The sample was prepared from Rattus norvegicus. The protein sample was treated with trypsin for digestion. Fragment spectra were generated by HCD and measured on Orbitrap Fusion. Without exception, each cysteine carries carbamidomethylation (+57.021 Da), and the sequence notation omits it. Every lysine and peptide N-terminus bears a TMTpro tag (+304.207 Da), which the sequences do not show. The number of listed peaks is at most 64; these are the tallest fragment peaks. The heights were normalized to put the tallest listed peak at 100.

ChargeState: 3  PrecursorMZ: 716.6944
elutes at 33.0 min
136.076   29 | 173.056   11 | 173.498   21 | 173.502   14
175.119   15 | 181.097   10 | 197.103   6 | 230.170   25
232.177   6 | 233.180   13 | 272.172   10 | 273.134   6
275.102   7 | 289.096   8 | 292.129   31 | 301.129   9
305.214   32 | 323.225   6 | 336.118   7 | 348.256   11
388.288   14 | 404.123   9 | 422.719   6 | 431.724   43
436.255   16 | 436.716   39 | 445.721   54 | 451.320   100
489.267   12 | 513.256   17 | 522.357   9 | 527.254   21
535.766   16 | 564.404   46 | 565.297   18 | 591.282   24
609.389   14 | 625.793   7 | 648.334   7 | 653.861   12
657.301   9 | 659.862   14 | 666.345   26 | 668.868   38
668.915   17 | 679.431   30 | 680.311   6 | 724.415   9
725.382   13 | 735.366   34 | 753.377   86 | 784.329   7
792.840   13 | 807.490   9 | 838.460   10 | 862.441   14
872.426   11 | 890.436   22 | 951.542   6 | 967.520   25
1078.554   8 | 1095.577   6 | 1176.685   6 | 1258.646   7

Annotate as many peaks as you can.
451.320 → y(1)
564.404 → y(2)
679.431 → y(3)
807.490 → y(4)
967.520 → y(5)
1095.577 → y(6)
1258.646 → y(7)
436.255 → b(1)
565.297 → b(2)
666.345 → b(3)
753.377 → b(4)
890.436 → b(5)
445.721 → b(5)(2+)
527.254 → b(6)(2+)
591.282 → b(7)(2+)
792.840 → b(10)(2+)
1078.554 → y(6)-NH3
648.334 → b(3)-H2O
735.366 → b(4)-H2O
872.426 → b(5)-H2O
436.716 → b(5)-H2O(2+)
784.329 → b(10)-NH3(2+)
725.382 → a(4)
862.441 → a(5)
273.134 → HY-CO internal
289.096 → QC internal
292.129 → YQ internal
301.129 → HY internal
404.123 → CQD internal
136.076 → imm Y
305.214 → cleaved tag

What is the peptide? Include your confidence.
METSHYQCQDLK
Est. probability: 99%

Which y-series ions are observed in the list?
y1, y2, y3, y4, y5, y6 and y7.

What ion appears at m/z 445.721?
The peak at m/z 445.721 comes from b(5)(2+), that is, the first 5 residues (METSH), charge 2+.